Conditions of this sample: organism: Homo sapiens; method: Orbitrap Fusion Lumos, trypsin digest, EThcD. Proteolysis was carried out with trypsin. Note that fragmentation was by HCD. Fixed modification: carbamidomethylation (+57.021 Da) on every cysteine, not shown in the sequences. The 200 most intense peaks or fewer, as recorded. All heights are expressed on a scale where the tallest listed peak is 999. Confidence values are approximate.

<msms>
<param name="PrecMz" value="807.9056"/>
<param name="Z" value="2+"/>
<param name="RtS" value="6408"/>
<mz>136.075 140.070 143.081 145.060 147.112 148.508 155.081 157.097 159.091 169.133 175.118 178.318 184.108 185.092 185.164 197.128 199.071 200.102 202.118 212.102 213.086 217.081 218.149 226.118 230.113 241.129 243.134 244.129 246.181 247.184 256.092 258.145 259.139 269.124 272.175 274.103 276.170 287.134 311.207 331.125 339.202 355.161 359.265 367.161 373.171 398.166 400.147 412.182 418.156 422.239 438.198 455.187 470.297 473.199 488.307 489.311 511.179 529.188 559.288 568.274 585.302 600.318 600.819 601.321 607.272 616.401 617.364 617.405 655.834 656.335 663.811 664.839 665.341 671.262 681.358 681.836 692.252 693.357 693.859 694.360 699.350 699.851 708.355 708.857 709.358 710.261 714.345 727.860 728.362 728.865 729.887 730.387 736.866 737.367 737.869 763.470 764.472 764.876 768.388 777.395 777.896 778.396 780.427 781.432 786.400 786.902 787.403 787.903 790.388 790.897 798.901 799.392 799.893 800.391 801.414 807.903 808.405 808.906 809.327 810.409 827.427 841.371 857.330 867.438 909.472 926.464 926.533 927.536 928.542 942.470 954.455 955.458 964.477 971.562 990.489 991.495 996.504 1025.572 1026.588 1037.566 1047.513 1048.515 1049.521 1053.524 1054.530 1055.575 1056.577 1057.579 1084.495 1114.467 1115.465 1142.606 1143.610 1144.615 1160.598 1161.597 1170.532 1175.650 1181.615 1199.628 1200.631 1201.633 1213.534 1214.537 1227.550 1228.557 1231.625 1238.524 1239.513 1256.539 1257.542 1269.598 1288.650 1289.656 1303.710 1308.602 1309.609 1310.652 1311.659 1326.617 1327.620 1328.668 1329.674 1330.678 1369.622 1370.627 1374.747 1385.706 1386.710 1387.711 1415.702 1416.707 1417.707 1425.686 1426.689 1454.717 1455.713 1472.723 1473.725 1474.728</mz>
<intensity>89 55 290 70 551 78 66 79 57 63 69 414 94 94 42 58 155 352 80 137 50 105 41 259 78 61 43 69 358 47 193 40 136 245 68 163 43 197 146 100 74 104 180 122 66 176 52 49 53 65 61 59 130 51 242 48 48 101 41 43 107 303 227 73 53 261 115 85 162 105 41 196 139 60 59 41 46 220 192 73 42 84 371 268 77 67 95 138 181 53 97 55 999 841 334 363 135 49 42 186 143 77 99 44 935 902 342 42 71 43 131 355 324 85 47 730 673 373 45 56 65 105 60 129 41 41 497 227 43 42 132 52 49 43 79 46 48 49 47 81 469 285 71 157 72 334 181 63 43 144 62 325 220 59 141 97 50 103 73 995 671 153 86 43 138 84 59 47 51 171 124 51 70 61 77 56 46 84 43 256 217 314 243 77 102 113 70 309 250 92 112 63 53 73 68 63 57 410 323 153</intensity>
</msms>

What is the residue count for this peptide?
It has 14 residues.

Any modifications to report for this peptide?
Yes. Modification(s): carbamylation on the N-terminus.

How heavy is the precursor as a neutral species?
1613.797 Da, obtained as 2 × (m/z − 1.00728).

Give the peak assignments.
y1 +K at 147.112; y2 +V at 246.181; y3 +L at 359.265; y4 +E at 488.307; y5 +K at 616.401; y6 +F at 763.470; y7 +Y at 926.533; y8 +E at 1055.575; y9 +S at 1142.606; y10 +G at 1199.628; y10 2+ at 600.318; y11 +E at 1328.668; y11 2+ at 664.839; y12 +S at 1415.702; y12 2+ at 708.355; y13 +G at 1472.723; y13 2+ at 736.866; b1 +[+43.0058]-V at 143.081; b2 +G at 200.102; b3 +S at 287.134; b5 +EG at 473.199; b11 at 1256.539; b12 +L at 1369.622; y4-H2O at 470.297; y8-H2O at 1037.566; y10-H2O at 1181.615; y11-H2O at 1310.652; y11-H2O 2+ at 655.834; y12-H2O 2+ at 699.350; y13-H2O at 1454.717; y13-H2O 2+ at 727.860; b3-H2O at 269.124; b4-H2O at 398.166; b5-H2O at 455.187; b7-H2O at 671.262; b11-H2O at 1238.524; b11-NH3 at 1239.513; a3 at 259.139; precursor-H2O 2+ at 798.901; precursor-NH3 2+ at 799.392; precursor 2+ at 807.903; int(GS) at 145.060; int(SE-H2O) at 199.071; int(SE) at 217.081; int(EL) at 243.134; int(GSE-H2O) at 256.092; int(KE) at 258.145; int(GSE) at 274.103; int(FK) at 276.170; int(GSEG) at 331.125; int(EYFK) at 568.274; imm(Y) at 136.075; y2 iso1 at 247.184; y4 iso1 at 489.311; y10 2+ iso1 at 600.819; y10 2+ iso2 at 601.321; y5 iso1 at 617.405; y11-H2O 2+ iso1 at 656.335; y11 2+ iso1 at 665.341; y12 2+ iso1 at 708.857; y12 2+ iso2 at 709.358; y13-H2O 2+ iso1 at 728.362; y13-H2O 2+ iso2 at 728.865; y13 2+ iso1 at 737.367; y13 2+ iso2 at 737.869; y6 iso1 at 764.472; precursor-NH3 2+ iso1 at 799.893; precursor-NH3 2+ iso2 at 800.391; precursor 2+ iso1 at 808.405; precursor 2+ iso2 at 808.906; y7 iso1 at 927.536; y7 iso2 at 928.542; y8 iso1 at 1056.577; y8 iso2 at 1057.579; y9 iso1 at 1143.610; y9 iso2 at 1144.615; y10 iso1 at 1200.631; y10 iso2 at 1201.633; b11 iso1 at 1257.542; y11-H2O iso1 at 1311.659; y11 iso1 at 1329.674; y11 iso2 at 1330.678; b12 iso1 at 1370.627; y12 iso1 at 1416.707; y12 iso2 at 1417.707; y13-H2O iso1 at 1455.713; y13 iso1 at 1473.725; y13 iso2 at 1474.728

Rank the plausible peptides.
[+43.0058]-VGSEGSEYFKELVK [probable]

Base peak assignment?
The ion at m/z 736.866 is y13 2+, corresponding to the last 13 residues (GSEGSEYFKELVK), charge 2+.

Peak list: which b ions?
b1, b2, b3, b5, b11 and b12.

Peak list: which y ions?
y1, y2, y3, y4, y5, y6, y7, y8, y9, y10, y11, y12 and y13.